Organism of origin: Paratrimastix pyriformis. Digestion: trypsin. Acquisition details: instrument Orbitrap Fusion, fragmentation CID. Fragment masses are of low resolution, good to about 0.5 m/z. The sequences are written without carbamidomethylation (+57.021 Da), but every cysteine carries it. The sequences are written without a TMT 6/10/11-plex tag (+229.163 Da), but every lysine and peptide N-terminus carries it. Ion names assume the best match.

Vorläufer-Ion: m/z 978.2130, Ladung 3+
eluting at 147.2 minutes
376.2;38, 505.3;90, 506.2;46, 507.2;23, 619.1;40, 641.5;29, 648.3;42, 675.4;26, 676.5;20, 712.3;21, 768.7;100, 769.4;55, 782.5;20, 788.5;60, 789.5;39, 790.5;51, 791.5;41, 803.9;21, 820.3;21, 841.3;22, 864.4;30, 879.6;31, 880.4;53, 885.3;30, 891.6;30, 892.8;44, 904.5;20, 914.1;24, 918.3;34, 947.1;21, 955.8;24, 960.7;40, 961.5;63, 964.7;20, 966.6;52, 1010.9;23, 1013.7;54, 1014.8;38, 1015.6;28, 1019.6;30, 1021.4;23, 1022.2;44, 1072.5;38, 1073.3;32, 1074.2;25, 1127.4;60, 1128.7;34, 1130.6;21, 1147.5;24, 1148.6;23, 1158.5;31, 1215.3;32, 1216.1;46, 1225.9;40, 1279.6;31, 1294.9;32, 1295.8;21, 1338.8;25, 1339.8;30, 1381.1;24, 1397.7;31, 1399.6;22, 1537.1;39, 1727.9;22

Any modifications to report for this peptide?
Modifications to report: none.

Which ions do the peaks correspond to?
y1 +K: 376.2
y2 +E: 505.3
y4 +GI: 675.4
y5 +D: 790.5
y6 +T: 891.6
y7 +Q: 1019.6
y10 +SYQ: 1397.7
y12 2+ +QI: 820.3
y15 2+ +PIA: 960.7
b4: 641.5
b5 +F: 788.5
b7 +PQ: 1013.7
b10 +PIA: 1294.9
b11 2+ +Q: 712.3
b12 2+ +I: 768.7
b16 2+: 1021.4
b19 2+ +TDG: 1158.5
b21 2+ +IE: 1279.6
y8-NH3: 1130.6
b5 isotope: 789.5
b7 isotope: 1014.8

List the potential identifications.
LQGLFPQPIAQISYQQTDGIEK
Confidence: very strong